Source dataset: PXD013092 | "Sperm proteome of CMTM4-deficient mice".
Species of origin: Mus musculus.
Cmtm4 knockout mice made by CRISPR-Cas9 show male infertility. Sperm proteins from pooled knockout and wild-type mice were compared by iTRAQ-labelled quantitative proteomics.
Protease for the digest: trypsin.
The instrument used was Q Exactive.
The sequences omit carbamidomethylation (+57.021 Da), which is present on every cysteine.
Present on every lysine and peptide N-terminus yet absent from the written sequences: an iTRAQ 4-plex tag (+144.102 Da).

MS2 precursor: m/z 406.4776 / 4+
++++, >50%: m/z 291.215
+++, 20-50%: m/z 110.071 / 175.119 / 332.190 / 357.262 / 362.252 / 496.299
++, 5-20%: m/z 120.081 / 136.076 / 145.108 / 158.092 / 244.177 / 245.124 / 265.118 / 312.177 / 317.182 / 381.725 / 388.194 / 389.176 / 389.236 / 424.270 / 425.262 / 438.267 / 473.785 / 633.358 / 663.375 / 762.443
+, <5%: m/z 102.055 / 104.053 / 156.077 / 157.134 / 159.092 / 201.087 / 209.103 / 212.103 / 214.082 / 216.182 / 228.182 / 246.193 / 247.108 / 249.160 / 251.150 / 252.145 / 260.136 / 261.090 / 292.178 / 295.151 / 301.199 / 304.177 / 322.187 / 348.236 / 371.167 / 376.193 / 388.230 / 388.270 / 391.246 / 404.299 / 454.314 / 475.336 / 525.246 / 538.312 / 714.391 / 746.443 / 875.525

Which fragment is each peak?
175.119 → y1
312.177 → y2
425.262 → y3
496.299 → y4
633.358 → y5
317.182 → y5²⁺
746.443 → y6
244.177 → b1
357.262 → b2
454.314 → b3
714.391 → b5
158.092 → y1-NH3
295.151 → y2-NH3
216.182 → a1
322.187 → int LHA
102.055 → imm(E)
104.053 → imm(M)
110.071 → imm(H)
136.076 → imm(Y)
145.108 → whole tag

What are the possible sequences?
VIPMEYLHAIHR [99%]

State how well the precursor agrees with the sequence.
The calculated value is m/z 406.4794, and the resulting error is -4.4 ppm.

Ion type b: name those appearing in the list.
b1, b2, b3 and b5.